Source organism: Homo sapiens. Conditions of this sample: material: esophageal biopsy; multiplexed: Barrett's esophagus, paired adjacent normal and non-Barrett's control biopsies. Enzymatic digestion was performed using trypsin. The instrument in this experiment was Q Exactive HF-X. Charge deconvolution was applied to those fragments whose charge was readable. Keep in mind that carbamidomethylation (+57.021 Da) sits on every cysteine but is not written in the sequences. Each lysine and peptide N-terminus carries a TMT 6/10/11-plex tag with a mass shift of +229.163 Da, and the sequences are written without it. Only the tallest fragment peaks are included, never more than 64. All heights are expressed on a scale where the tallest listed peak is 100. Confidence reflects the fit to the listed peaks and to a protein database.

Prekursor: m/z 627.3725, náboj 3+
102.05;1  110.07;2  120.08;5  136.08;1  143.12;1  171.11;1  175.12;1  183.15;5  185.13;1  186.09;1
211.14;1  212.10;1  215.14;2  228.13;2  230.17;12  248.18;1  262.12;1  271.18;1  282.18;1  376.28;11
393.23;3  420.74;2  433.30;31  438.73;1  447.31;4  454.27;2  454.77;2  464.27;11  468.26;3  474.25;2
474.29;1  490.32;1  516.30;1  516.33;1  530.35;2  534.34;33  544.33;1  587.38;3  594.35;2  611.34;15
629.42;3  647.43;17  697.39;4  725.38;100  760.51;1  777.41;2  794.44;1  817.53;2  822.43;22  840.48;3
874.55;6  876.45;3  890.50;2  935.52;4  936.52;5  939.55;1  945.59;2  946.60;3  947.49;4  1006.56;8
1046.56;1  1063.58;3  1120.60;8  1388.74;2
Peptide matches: {"YAFNPLAGGLLTGK": "99%"}
Mods: only the fixed ones | Molecular formula: C83[13C]8H144N18[15N]2O22 | Monoisotopic mass: 1879.0973 Da | Precursor error: -0.9 ppm | Explained intensity: 86% | Backbone bonds with an ion: 13 of 13 | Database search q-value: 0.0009 | From protein: Aldo-keto reductase family 7 member A3 (AKR7A3, O95154) | Organism: Homo sapiens | Measured neutral mass: 1879.096 Da | Order not fixed by the main ion series: none
Fragment matches: imm. F (120.08), imm. Y (136.08), int GL-CO (143.12), int GL (171.11), int PL-CO (183.15), int LA (185.13), int AGG (186.09), int PL (211.14), int NP (212.10), int LT (215.14), int GGL (228.13), whole tag (230.17), int FN (262.12), int PLA (282.18), y1+ (376.28), b1+ (393.23), y2+ (433.30), b2+ (464.27), y3-H2O+ (516.33), y3+ (534.34), b3+ (611.34), y4-H2O+ (629.42), y4+ (647.43), a4+ (697.39), b4+ (725.38), y5+ (760.51), a5+ (794.44), y6+ (817.53), b5+ (822.43), y7+ (874.55), b6+ (935.52), b6+ isotope (936.52), y8+ (945.59), b7+ (1006.56), b8-NH3+ (1046.56), b8+ (1063.58), b9+ (1120.60)